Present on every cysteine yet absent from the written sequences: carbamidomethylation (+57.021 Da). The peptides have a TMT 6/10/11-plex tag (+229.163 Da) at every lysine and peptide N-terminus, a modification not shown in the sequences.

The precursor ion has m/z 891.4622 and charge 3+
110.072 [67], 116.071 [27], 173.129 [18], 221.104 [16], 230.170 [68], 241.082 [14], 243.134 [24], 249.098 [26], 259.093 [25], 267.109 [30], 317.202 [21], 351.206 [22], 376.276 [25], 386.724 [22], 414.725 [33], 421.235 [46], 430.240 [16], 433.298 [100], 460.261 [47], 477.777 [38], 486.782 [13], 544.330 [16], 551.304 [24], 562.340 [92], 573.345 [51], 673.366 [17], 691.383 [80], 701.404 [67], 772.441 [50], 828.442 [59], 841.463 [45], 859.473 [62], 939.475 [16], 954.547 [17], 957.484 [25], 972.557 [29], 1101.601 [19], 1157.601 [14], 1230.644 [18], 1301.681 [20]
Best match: SE(+14.02)LQASLEEAE(+14.02)ASLEHEEGK (confidence 90%)
Modifications: methylation on E2 and methylation on E11 | Elemental formula: C108[13C]8H188N26[15N]2O43 | Monoisotopic mass: 2671.3594 Da | Share of listed intensity explained: 83% | Protein match: Myosin-4 (Myh4, Q5SX39) | Species: Mus musculus
Annotated peaks: 110.072 [imm H], 230.170 [whole tag], 241.082 [int(EE-H2O)], 243.134 [int(LE)], 249.098 [int(EH-H2O)], 259.093 [int(EE)], 267.109 [int(EH)], 317.202 [b1], 376.276 [y1], 414.725 [y5^2], 433.298 [y2], 460.261 [b2], 544.330 [y3-H2O], 562.340 [y3], 573.345 [b3], 673.366 [y4-H2O], 691.383 [y4], 701.404 [b4], 772.441 [b5], 828.442 [y5], 841.463 [b6-H2O], 859.473 [b6], 939.475 [y6-H2O], 954.547 [b7-H2O], 957.484 [y6], 972.557 [b7], 1101.601 [b8], 1157.601 [y8], 1230.644 [b9], 1301.681 [b10]

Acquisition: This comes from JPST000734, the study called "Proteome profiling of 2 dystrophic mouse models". Sample origin: Mus musculus. Conditions of this sample: strain: C57BL/6 background; material: tibialis anterior muscle; health: mixed: healthy and Duchenne muscular dystrophy models; multiplexed genotypes: wild type, mdx, mdx52 (3 mice each); fraction: IEF fraction 40. The peptides result from digestion with trypsin. MS2 spectra: HCD, acquired on Q Exactive.